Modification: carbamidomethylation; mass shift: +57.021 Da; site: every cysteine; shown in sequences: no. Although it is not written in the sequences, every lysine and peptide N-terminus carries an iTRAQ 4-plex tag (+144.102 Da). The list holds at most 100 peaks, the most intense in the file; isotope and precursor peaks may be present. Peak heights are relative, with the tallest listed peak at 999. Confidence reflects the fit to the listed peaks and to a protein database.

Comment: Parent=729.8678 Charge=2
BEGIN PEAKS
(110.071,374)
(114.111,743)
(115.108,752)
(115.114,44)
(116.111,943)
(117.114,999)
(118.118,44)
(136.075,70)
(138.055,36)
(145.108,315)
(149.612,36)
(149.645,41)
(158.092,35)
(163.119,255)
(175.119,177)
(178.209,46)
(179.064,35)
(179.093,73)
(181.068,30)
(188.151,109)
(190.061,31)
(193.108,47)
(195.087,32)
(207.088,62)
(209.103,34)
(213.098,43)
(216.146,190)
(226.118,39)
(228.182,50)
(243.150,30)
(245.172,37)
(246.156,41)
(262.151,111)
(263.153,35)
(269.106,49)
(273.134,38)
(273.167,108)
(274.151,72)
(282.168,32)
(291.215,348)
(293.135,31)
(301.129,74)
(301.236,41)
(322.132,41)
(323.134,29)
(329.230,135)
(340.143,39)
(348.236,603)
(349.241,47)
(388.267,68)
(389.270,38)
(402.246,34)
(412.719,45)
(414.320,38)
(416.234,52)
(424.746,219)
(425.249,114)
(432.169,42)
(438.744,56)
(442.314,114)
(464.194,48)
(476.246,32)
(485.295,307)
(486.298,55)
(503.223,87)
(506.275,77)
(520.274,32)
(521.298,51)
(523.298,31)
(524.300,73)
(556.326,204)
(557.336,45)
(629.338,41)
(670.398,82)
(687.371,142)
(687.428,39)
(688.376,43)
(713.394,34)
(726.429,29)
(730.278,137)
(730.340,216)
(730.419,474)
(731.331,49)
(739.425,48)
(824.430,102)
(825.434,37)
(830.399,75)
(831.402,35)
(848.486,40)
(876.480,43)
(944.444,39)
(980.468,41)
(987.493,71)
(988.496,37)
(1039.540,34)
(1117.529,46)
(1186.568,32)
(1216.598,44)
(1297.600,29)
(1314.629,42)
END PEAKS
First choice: QLENPQETAER [fairly confident]
Modifications: only the fixed ones | Chemical formula: C57[13C]3H99N18[15N]O23 | Error: -1.5 ppm | Protein match: Probable arginine--tRNA ligase, mitochondrial (Rars2, Q3U186) | Residues: 416-426 | Protein's organism: Mus musculus | Residues the ladder does not order: L2-E3, P5-E7, T8-E10
Peak assignments: 114.111 = reporter | 115.108 = reporter | 115.114 = reporter | 116.111 = reporter | 117.114 = reporter | 118.118 = reporter isotope | 145.108 = tag ion | 158.092 = y1-NH3 | 175.119 = y1 | 245.172 = a1 | 273.167 = b1 | 476.246 = y4 | 629.338 = b4 | 830.399 = y7 | 831.402 = y7 isotope | 944.444 = y8 | 1186.568 = y10

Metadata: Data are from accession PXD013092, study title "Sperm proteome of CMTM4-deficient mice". organism=Mus musculus. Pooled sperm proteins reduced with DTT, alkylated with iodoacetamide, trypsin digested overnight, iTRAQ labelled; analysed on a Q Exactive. Sample details: material: sperm; itraq mix: Cmtm4 knockout and wild type. The peptides come from proteins digested with trypsin. What were the spectra measured on? Q Exactive.